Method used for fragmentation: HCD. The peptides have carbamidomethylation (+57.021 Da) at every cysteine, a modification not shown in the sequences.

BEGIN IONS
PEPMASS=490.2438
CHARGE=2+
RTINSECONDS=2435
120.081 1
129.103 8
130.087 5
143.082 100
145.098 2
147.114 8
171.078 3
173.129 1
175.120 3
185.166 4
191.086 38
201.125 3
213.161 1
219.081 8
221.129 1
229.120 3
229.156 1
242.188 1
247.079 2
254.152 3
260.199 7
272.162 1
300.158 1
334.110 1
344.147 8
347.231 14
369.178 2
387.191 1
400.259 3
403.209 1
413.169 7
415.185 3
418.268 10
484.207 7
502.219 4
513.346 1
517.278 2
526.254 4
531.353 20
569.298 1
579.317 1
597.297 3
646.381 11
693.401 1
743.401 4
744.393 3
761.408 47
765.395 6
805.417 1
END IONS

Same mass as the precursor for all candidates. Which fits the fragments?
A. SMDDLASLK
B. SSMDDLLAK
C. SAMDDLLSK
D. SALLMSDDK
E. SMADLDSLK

SMDDLASLK, choice A. Matched b and y fragment ions: 9 for A, 3 for B, 2 for C, 2 for D and 5 for E.

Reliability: very high, 99%
Interpreted peaks:
y1-H2O	129.10
y1-NH3	130.09
y1	147.11
a2	191.09
y4-NH3++	201.13
b2	219.08
internal DL	229.12
y2-H2O	242.19
internal LAS-H2O	254.15
y2	260.20
internal LAS	272.16
internal DLA	300.16
b3	334.11
internal DDL	344.15
y3	347.23
internal DLAS	387.19
y4-H2O	400.26
internal DDLA	415.19
y4	418.27
y5-H2O	513.35
y5	531.35
y6	646.38
y7-H2O	743.40
y7	761.41